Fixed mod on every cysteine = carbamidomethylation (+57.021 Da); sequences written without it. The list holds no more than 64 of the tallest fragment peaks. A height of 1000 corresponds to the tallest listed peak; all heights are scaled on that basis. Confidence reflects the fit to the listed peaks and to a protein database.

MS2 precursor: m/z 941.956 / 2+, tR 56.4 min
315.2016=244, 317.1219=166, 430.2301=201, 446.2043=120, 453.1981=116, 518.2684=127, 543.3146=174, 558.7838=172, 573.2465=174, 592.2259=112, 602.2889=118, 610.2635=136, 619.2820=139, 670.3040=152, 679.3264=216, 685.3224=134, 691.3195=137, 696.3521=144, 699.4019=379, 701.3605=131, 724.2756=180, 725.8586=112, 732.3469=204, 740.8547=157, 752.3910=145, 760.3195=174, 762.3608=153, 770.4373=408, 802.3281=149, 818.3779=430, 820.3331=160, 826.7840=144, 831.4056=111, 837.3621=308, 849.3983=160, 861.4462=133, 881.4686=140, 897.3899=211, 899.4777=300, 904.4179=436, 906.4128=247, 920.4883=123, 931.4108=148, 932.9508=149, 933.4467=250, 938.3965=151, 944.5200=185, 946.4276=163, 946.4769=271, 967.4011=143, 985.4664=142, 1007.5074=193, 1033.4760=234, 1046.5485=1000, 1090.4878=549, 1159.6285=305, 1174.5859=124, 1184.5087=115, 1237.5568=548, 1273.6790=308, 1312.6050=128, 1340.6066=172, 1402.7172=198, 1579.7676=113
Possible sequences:
1. TDTYENLFEAGVIDPAK - near certain
Mods: none
Matched intensity: 40%
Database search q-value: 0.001
Peptide ends: one end was not made by the enzyme
Stretches of unproven order: T1-Y4, G11-V12, P15-K17
Labelled peaks: 1046.5485 [y(10)], 770.4373 [y(8)], 699.4019 [y(7)], 837.3621 [b(7)], 1273.6790 [y(12)], 1159.6285 [y(11)], 899.4777 [y(9)], 933.4467 [precursor-NH3^2+], 315.2016 [y(3)], 430.2301 [y(4)], 1402.7172 [y(13)], 724.2756 [b(6)], 543.3146 [y(5)], 1340.6066 [b(12)], 820.3331 [b(7)-NH3], 932.9508 [precursor-H2O^2+], 967.4011 [b(8)-NH3], 881.4686 [y(9)-H2O], 1312.6050 [a(12)], 1184.5087 [b(10)], 592.2259 [b(5)-H2O]

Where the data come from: This one is from Arabidopsis thaliana. Conditions of this sample: extract: IgG bead affinity purification, in-gel tryptic digest. The proteins had been digested by trypsin. What were the spectra measured on? maXis.